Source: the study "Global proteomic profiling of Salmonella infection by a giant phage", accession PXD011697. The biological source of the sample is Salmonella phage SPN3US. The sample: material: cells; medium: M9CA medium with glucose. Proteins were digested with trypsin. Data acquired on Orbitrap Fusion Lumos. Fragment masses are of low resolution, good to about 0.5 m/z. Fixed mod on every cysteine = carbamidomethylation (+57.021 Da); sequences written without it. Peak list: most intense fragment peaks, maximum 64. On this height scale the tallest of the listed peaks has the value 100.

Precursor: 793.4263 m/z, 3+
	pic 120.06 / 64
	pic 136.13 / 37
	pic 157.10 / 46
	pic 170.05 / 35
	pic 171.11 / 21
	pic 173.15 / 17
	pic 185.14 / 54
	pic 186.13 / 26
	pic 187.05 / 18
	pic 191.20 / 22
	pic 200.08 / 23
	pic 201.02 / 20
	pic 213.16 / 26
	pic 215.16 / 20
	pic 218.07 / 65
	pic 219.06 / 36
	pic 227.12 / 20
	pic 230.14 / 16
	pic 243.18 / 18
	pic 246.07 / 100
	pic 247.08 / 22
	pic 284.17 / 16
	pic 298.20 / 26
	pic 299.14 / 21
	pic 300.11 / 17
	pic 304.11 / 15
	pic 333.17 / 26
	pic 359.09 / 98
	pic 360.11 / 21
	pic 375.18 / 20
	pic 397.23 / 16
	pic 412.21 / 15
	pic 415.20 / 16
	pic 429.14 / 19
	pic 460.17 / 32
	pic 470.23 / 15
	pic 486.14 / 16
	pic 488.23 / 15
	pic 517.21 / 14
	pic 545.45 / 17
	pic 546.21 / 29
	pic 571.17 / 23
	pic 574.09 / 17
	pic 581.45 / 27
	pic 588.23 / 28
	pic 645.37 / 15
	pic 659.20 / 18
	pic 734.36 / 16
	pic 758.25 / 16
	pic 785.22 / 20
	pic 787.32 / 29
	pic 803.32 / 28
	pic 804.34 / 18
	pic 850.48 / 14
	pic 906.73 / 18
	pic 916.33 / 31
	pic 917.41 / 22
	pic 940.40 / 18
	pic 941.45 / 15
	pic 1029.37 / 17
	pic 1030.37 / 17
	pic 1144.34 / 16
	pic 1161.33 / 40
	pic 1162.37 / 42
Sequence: unassigned
Observed mass: 2377.257 Da